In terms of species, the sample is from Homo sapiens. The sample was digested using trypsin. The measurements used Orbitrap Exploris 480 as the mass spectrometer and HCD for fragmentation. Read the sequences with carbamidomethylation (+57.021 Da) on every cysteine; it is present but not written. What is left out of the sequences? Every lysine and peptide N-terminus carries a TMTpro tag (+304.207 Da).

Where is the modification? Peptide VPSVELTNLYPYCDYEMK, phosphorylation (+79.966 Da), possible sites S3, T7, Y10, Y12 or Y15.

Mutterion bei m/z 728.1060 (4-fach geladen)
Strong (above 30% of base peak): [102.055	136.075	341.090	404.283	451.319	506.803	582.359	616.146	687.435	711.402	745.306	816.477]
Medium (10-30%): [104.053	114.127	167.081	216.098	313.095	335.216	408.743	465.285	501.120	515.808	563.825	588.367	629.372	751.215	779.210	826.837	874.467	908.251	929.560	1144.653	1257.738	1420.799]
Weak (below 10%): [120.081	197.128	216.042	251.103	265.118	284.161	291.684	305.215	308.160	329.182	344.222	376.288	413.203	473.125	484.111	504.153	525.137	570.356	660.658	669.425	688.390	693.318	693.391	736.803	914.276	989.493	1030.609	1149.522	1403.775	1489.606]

A fit to y8 2+ at 745.306, b10 at 1420.799 and y8 at 1489.606 is obtained with Y12 and not with Y10. y4 at 874.467, y5 at 989.493 and y6 at 1149.522 can be explained by Y12 but not by Y15. The signal assigned to y8 2+ at 745.306, b9 at 1257.738 and b10 at 1420.799 is compatible with Y12 and not with T7. site: Y12 | peptide: VPSVELTNLYPY[+79.9663]CDYEMK.

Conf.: 0.99
Labelled peaks: 102.055 = E immonium, 104.053 = M immonium, 136.075 = Y immonium, 216.042 = Y(ph) immonium, 216.098 = int TN, 284.161 = int PSV, 291.684 = y2 2+, 305.215 = intact tag, 313.095 = int PY[+79.9663]-CO, 329.182 = int LTN, 341.090 = int PY[+79.9663], 376.288 = a1, 404.283 = b1, 413.203 = int PSVE, 451.319 = y1, 501.120 = int PY[+79.9663]C, 504.153 = int YPY[+79.9663], 570.356 = b3-H2O, 582.359 = y2, 588.367 = b3, 616.146 = int PY[+79.9663]CD, 669.425 = b4-H2O, 687.435 = b4, 693.391 = y3-H2O, 711.402 = y3, 745.306 = y8 2+, 779.210 = int PY[+79.9663]CDY, 816.477 = b5, 826.837 = y9 2+, 874.467 = y4, 908.251 = int PY[+79.9663]CDYE, 929.560 = b6, 989.493 = y5, 1030.609 = b7, 1144.653 = b8, 1149.522 = y6, 1257.738 = b9, 1403.775 = b10-NH3, 1420.799 = b10, 1489.606 = y8